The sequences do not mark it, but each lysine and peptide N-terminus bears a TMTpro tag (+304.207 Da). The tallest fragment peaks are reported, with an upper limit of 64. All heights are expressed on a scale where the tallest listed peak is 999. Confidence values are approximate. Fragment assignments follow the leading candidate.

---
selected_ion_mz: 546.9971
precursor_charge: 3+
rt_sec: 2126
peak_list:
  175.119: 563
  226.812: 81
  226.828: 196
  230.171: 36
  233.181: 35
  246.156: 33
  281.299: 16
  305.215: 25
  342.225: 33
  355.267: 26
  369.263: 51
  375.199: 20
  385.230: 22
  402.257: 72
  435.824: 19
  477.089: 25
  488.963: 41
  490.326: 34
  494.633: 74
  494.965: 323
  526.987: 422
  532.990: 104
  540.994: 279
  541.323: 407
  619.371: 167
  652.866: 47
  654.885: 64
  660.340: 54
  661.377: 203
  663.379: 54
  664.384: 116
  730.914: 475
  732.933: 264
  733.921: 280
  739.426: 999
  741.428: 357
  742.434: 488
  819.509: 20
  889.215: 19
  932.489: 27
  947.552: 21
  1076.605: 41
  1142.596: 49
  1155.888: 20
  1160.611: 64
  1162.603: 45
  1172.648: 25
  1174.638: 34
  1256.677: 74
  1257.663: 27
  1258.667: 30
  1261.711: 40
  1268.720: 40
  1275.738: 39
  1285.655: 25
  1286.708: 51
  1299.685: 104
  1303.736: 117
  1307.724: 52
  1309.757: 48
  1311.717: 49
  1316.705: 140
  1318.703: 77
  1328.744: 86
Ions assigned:
175.119	y1 +R
402.257	y3 +AR
660.340	y5 +EE
369.263	b1++ +K
490.326	b3++ +LE
619.371	b5++ +EE
654.885	b6++ +A
732.933	b7++ +R
385.230	y3-NH3
540.994	parent-H2O+++
541.323	parent-NH3+++
305.215	tag ion
Possible identities:
1. KLEEEARR	strong
Mods: only the fixed ones
Molecular formula: C58[13C]14H125N17[15N]4O21
Share of listed intensity explained: 25%
Cleavages seen: 5 of 7
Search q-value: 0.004
Neutral mass: 1637.969 Da

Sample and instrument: The peptides result from digestion with trypsin. The data come from Orbitrap Fusion Lumos.